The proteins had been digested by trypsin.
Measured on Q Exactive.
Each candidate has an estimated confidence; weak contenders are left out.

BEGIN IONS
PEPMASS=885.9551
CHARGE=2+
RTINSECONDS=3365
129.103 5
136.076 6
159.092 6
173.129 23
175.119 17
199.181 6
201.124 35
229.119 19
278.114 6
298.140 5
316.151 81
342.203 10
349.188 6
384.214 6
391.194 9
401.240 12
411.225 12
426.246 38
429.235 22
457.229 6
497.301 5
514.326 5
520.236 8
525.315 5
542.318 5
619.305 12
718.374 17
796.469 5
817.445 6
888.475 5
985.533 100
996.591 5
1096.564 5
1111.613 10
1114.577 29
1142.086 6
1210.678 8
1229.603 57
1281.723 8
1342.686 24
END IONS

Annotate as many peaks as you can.
y1 +R = 175.119; y3 +SE = 391.194; y4 +E = 520.236; y5 +V = 619.305; y6 +V = 718.374; y7 +V = 817.445; y8 +A = 888.475; y9 +P = 985.533; y10 +E = 1114.577; y11 +D = 1229.603; y12 +L = 1342.686; b2 +SL = 201.124; b3 +D = 316.151; b4 +L = 429.235; b5 +L = 542.318; y10-H2O = 1096.564; b3-H2O = 298.140; b4-H2O = 411.225; a2 = 173.129; a4 = 401.240; a5 = 514.326; int(LD) = 229.119; int(LDL) = 342.203; int(DLLD) = 457.229

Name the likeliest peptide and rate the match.
SLDLLDEPAVVVESER - good

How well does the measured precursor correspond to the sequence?
Error in ppm: -5.1 (calculated m/z 885.9596).